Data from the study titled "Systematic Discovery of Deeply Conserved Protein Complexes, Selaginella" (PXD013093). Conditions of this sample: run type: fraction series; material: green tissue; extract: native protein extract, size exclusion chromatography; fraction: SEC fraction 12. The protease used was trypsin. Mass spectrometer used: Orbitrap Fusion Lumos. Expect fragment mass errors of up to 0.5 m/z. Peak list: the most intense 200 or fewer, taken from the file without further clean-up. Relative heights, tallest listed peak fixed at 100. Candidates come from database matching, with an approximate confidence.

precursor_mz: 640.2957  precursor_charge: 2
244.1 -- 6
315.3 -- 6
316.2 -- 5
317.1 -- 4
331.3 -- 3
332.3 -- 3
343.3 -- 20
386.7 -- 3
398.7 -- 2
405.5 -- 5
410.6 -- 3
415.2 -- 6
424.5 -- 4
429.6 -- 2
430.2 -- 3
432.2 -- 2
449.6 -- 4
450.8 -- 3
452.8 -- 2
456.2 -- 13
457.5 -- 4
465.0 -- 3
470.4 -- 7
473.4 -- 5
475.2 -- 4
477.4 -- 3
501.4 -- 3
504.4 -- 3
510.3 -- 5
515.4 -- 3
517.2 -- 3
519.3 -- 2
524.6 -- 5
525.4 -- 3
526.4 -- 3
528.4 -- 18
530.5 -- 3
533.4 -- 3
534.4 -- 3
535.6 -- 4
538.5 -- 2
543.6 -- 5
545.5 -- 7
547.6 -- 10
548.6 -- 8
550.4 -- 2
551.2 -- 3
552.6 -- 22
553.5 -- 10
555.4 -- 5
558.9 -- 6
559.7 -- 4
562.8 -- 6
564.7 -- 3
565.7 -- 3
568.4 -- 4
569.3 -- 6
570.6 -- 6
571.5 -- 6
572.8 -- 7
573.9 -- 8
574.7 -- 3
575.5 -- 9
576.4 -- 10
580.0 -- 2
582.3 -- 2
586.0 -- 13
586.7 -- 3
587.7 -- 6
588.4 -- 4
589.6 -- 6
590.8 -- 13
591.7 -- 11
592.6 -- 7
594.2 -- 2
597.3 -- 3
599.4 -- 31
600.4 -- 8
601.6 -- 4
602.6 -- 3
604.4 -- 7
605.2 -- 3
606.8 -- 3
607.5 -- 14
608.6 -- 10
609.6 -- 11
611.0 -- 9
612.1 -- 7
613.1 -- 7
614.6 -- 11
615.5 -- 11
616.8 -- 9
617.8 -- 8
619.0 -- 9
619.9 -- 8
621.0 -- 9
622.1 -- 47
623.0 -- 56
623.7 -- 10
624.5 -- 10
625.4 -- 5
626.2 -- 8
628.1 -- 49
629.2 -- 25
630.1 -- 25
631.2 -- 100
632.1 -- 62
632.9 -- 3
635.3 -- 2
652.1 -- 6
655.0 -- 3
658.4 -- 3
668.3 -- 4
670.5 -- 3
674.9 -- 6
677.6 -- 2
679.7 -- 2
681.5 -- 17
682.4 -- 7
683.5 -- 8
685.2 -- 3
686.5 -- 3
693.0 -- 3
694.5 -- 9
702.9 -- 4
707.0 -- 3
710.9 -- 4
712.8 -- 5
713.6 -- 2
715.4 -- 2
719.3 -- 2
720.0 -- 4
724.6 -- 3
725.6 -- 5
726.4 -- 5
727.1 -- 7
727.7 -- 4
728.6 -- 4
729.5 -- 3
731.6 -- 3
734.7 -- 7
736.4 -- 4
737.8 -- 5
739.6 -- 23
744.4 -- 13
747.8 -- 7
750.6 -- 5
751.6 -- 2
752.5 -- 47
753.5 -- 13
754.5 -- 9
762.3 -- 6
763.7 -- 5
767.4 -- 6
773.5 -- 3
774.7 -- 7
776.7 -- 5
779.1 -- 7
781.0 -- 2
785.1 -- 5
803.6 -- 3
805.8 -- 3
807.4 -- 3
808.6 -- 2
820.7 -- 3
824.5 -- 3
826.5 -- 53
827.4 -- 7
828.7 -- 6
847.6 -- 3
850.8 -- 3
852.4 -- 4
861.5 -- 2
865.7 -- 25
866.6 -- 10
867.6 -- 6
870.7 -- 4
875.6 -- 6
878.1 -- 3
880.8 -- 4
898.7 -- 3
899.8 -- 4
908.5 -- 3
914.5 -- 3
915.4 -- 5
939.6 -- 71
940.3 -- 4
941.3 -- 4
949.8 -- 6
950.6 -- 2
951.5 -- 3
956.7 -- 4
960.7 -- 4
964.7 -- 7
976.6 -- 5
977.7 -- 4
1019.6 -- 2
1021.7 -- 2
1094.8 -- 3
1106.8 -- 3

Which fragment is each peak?
y5: 681.5
y6 +A: 752.5
y9++ +EVL: 547.6
b5: 528.4
b6 +A: 599.4
b8 +EM[+15.9949]: 875.6
b9 +T: 976.6
b5-H2O: 510.3
precursor-H2O++: 631.2
b6 13C: 600.4
y5 13C: 682.4
y6 13C: 753.5

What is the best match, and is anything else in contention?
ADEVLAEM[+15.9949]TER
Assignment confidence: 99%

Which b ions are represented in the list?
b5, b6, b8 and b9.

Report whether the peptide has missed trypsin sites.
No missed cleavages.

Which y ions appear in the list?
y5, y6 and y9.

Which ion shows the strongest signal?
For m/z 631.2, the assignment is precursor-H2O++: the whole peptide after loss of water.